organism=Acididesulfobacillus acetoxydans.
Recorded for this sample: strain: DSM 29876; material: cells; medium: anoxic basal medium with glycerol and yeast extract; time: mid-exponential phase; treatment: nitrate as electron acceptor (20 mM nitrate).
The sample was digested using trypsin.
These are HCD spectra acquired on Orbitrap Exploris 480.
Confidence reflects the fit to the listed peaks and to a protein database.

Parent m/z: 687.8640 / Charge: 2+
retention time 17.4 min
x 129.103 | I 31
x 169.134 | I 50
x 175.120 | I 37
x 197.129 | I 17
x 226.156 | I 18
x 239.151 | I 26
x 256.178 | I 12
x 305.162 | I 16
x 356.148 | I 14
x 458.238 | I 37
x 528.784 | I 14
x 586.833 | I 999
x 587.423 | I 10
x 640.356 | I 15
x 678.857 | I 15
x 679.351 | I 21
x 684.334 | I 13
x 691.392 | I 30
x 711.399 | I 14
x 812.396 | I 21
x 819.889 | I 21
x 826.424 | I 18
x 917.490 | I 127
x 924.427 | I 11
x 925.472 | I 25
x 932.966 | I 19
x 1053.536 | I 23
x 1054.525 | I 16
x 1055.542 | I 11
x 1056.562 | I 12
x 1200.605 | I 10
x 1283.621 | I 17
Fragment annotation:
  175.12 y1
  256.18 internal VR
  305.16 y2-NH3
  458.24 b4
  528.78 y9-NH3^2
  586.83 y10^2
  678.86 parent-H2O^2
  679.35 parent-NH3^2
  684.33 b6
  691.39 y6
  812.40 b8
  917.49 y8
  925.47 b9
  1053.54 b10
  1056.56 y9-NH3
  1200.61 b11
Top candidate: SDVRPEGALQFR [secure]
Modifications: none
Theoretical neutral mass: 1373.7052 Da
Precursor mass error: +6.0 ppm
Share of listed intensity explained: 82%
Cleavages seen: 7 of 11
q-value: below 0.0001
Residues the ladder does not order: S1-D2, V3-R4, P5-E6, G7-A8